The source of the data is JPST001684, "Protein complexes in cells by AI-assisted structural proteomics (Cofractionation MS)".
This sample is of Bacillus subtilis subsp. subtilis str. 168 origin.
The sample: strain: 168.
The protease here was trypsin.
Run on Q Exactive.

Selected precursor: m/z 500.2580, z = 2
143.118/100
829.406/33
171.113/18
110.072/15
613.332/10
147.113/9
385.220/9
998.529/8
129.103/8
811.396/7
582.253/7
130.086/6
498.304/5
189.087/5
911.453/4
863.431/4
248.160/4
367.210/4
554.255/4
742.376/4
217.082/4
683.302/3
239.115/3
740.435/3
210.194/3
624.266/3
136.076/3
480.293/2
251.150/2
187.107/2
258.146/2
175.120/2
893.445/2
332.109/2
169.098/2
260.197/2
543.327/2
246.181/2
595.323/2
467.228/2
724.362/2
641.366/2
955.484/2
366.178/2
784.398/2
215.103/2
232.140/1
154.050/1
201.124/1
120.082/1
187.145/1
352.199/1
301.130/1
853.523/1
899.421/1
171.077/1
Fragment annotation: 147.113 [y1 +K], 248.160 [y2 +T], 385.220 [y3 +H], 498.304 [y4 +L], 613.332 [y5 +D], 742.376 [y6 +E], 829.406 [y7 +S], 171.113 [b2 +GI], 258.146 [b3 +S], 129.103 [y1-H2O], 130.086 [y1-NH3], 367.210 [y3-H2O], 480.293 [y4-H2O], 595.323 [y5-H2O], 724.362 [y6-H2O], 811.396 [y7-H2O], 143.118 [a2], 189.087 [int SE-CO], 201.124 [int IS], 217.082 [int SE], 239.115 [int HT], 251.150 [int LH], 332.109 [int SED], 352.199 [int LHT], 366.178 [int DLH], 467.228 [int DLHT], 110.072 [imm. H]
Assignment: GISEDLHTK
Confidence: 0.99
Chemical formula: C42H70N12O16 | Monoisotopic mass: 998.5033 Da | Mass error: -1.8 ppm | Intensity explained: 78% | Cleavages seen: 7 of 8 | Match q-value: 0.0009 | Cleavage: one end was not made by the enzyme